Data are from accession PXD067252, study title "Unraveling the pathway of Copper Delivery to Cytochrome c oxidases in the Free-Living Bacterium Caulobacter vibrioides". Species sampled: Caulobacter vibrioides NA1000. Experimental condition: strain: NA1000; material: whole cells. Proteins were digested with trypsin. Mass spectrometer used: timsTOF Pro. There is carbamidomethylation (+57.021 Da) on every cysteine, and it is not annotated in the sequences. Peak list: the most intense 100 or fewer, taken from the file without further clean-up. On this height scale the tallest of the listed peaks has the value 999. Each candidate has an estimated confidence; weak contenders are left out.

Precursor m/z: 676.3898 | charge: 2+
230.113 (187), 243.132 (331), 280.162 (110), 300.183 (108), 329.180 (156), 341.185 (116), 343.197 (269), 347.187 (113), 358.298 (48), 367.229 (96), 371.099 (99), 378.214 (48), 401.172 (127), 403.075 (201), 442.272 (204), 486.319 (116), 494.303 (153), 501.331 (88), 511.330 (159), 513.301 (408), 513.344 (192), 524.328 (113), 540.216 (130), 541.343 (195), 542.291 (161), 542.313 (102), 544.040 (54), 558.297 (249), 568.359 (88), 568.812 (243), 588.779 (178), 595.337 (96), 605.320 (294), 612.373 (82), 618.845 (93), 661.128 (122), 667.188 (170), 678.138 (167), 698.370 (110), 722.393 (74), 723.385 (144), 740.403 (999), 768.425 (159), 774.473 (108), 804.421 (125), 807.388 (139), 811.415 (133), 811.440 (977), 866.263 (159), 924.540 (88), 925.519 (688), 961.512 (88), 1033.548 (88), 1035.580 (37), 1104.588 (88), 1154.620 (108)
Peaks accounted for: 740.403 -> y7 | 811.440 -> y8 | 568.812 -> y11-NH3 2+ | 442.272 -> internal VTQL | 541.343 -> b5 | 513.344 -> a5 | 723.385 -> y7-NH3 | 542.313 -> y5 | 595.337 -> b6-NH3 | 924.540 -> y9 | 612.373 -> b6 | 722.393 -> y7-H2O | 1035.580 -> y10-NH3
Best candidate: VVTQLAPTPVGNR (strong, 90%)
Matched intensity: 34%
Cleavages seen: 4 of 12
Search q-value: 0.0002
Protein: TonB-dependent receptor (CCNA_02910, A0A0H3CBS1)
Residues whose order the peaks leave open: V1-Q4, P7-T8, P9-R13